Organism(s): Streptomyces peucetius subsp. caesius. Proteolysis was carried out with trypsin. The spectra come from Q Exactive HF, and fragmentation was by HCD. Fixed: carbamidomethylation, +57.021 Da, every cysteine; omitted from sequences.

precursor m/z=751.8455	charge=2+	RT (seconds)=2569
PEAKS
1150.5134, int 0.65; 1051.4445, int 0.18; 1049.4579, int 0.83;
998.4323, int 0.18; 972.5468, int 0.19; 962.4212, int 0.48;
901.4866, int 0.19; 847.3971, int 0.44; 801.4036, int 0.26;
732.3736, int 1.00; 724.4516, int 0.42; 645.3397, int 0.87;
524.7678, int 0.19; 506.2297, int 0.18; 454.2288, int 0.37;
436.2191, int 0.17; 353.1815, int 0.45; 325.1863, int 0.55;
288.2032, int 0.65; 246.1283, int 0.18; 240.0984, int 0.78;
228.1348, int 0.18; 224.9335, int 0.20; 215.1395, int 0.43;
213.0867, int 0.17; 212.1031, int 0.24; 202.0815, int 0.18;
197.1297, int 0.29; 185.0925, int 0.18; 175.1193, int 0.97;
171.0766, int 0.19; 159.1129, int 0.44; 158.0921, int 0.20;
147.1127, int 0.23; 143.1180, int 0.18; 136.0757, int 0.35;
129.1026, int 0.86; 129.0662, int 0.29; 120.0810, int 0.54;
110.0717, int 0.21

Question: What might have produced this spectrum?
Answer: [Gln->pyro-Glu]-QQITSDDSPMEIR [99%]

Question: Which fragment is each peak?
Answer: 158.0921 (y1-NH3) | 175.1193 (y1) | 185.0925 (internal SP) | 197.1297 (internal IT-H2O) | 212.1031 (a2) | 215.1395 (internal IT) | 240.0984 (b2) | 288.2032 (y2) | 325.1863 (a3) | 353.1815 (b3) | 436.2191 (b4-H2O) | 454.2288 (b4) | 645.3397 (y5) | 732.3736 (y6) | 847.3971 (y7) | 962.4212 (y8) | 1049.4579 (y9) | 1150.5134 (y10)

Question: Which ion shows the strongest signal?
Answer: m/z 732.3736 is assigned as y6, that is, the last 6 residues (SPMEIR), charge 1+.

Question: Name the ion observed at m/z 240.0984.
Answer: The peak at m/z 240.0984 is b2: the first 2 residues (QQ), charge 1+.

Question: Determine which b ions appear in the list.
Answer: b2, b3 and b4.

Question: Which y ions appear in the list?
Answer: y1, y2, y5, y6, y7, y8, y9 and y10.